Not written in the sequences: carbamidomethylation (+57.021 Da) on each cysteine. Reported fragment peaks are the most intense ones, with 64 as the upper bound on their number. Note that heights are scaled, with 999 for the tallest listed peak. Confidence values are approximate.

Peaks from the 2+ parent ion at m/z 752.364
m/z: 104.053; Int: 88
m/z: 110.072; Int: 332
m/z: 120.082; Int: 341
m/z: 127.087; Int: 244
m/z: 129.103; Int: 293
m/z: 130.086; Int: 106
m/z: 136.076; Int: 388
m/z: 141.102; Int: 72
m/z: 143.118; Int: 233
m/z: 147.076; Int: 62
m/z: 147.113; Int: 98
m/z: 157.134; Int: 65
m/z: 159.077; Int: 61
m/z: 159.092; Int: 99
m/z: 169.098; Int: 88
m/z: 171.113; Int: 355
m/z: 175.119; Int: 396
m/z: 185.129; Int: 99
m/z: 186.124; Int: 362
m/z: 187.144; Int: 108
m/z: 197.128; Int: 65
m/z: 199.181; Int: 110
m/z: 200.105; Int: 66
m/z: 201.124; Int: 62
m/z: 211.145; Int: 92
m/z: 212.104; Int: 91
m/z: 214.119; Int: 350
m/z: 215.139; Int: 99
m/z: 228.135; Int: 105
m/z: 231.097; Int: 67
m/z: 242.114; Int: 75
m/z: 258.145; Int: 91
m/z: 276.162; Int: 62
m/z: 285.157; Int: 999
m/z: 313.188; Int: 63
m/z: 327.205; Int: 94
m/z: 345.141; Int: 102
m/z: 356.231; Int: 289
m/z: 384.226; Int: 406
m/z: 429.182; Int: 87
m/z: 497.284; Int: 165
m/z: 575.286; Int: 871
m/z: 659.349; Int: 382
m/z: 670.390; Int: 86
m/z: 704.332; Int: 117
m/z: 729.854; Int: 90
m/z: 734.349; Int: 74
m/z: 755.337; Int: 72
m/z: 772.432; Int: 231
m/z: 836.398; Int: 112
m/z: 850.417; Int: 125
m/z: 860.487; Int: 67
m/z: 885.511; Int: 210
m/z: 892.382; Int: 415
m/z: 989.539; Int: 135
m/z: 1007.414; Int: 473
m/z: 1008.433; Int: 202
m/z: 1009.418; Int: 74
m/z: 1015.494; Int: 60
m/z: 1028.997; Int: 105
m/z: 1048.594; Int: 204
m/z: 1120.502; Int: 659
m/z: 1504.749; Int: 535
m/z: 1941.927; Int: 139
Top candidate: AVNVIN(deam)GMEPAMEK (99%)
Modified residues: deamidation on N6
Calculated monoisotopic mass: 1502.7109 Da
Backbone bonds with an ion: 8 of 13
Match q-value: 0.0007
Protein's organism: Enterobacter cloacae
Order taken from the database: A1-V2, G7-M8, P10-E13
Fragment ions:
- M immonium, 104.05
- y1-H2O, 129.10
- y1-NH3, 130.09
- a2, 143.12
- y1, 147.11
- b2, 171.11
- y2-H2O, 258.15
- b3, 285.16
- internal-VNV, 313.19
- internal-NVI, 327.21
- a4, 356.23
- b4, 384.23
- internal-MEPA, 429.18
- y5, 575.29
- y6, 704.33
- y8, 892.38
- y9, 1007.41
- y10, 1120.50

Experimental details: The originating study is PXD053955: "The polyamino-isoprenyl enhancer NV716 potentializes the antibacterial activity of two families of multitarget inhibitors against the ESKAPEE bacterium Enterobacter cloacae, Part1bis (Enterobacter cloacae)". The biological material was derived from Enterobacter cloacae. Sample conditions: strain: ATCC 23355; material: cell lysate; extract: streptavidin enrichment of click-labelled proteins. The protein sample was treated with trypsin for digestion. Which instrument? Q Exactive Plus. Peaks come from MaxQuant's processed lists, in which most multiply charged fragments are given as 1+.